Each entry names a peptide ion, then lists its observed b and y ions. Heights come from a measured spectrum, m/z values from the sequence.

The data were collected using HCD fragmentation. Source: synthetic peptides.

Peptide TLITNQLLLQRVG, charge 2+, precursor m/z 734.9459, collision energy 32
215.139[100] b2 | 328.223[16] b3 | 331.209[23] y3 |
429.271[6] b4 | 459.267[30] y4 | 572.352[46] y5 |
671.372[6] b6 | 685.436[52] y6 | 784.456[4] b7 |
798.520[38] y7 | 926.578[25] y8 | 1040.621[32] y9 |
1141.669[68] y10 | 1254.753[27] y11

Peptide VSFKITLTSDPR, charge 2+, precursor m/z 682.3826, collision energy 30
175.119[5] y1 | 187.108[2] b2 | 272.172[100] y2 |
462.271[6] b4 | 515.798[2] y9²⁺ | 575.278[3] y5 |
575.355[10] b5 | 589.332[2] y10²⁺ | 676.403[4] b6 |
688.362[5] y6 | 789.410[16] y7 | 890.535[2] b8 |
902.494[15] y8 | 1030.589[4] y9 | 1092.594[20] b10

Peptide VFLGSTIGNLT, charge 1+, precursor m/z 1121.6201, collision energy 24
247.144[2] b2 | 360.228[2] b3 | 404.214[2] y4 |
417.250[4] b4 | 504.282[3] b5 | 517.298[15] y5 |
605.329[18] b6 | 618.346[14] y6 | 705.378[5] y7 |
718.413[31] b7 | 762.399[13] y8 | 775.435[9] b8 |
875.483[20] y9 | 889.478[28] b9 | 1002.562[100] b10 |
1022.552[1] y10

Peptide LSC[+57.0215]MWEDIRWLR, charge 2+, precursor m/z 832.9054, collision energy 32
175.119[100] y1 | 201.123[15] b2 | 288.203[14] y2 |
361.154[48] b3 | 429.751[18] y6²⁺ | 474.282[38] y3 |
492.194[13] b4 | 494.272[4] y7²⁺ | 587.312[7] y8²⁺ |
630.383[6] y4 | 652.832[15] y9²⁺ | 678.274[10] b5 |
732.847[25] y10²⁺ | 743.468[97] y5 | 776.363[28] y11²⁺ |
807.316[8] b6 | 858.494[17] y6 | 922.343[23] b7 |
987.537[10] y7 | 1173.616[7] y8 | 1191.529[16] b9 |
1304.657[3] y9 | 1377.608[8] b10 | 1464.688[7] y10 |
1490.692[22] b11

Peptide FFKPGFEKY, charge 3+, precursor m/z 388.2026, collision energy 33
182.081[19] y1 | 295.144[2] b2 | 310.176[29] y2 |
370.684[26] y6²⁺ | 434.732[12] y7²⁺ | 439.219[12] y3 |
508.266[2] y8²⁺ | 586.287[7] y4 | 643.309[15] y5 |
740.361[100] y6 | 868.456[2] y7

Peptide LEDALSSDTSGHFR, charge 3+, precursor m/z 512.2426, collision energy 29
175.119[12] y1 | 230.127[2] y3²⁺ | 243.134[92] b2 |
258.638[2] y4²⁺ | 302.154[5] y5²⁺ | 322.187[18] y2 |
352.677[13] y6²⁺ | 358.161[35] b3 | 410.191[10] y7²⁺ |
429.198[20] b4 | 453.707[28] y8²⁺ | 459.246[10] y3 |
497.223[100] y9²⁺ | 516.268[22] y4 | 542.282[4] b5 |
553.765[63] y10²⁺ | 589.283[27] y11²⁺ | 603.300[30] y5 |
646.797[86] y12²⁺ | 704.347[29] y6 | 711.318[31] y13²⁺ |
819.374[25] y7 | 906.406[43] y8 | 993.438[75] y9 |
1106.522[8] y10

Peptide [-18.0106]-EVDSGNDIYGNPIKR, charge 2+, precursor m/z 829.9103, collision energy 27
175.119[29] y1 | 211.108[4] b2 | 303.214[12] y2 |
326.135[9] b3 | 413.167[17] b4 | 416.298[3] y3 |
424.243[2] y7²⁺ | 470.188[6] b5 | 480.785[12] y8²⁺ |
513.351[46] y4 | 538.298[7] y9²⁺ | 584.231[10] b6 |
595.320[9] y10²⁺ | 623.831[12] y11²⁺ | 627.394[10] y5 |
667.347[56] y12²⁺ | 684.415[71] y6 | 699.258[65] b7 |
724.860[16] y13²⁺ | 812.342[19] b8 | 847.478[100] y7 |
960.562[34] y8 | 975.405[7] b9 | 1032.427[2] b10 |
1075.589[21] y9 | 1189.632[8] y10 | 1246.654[9] y11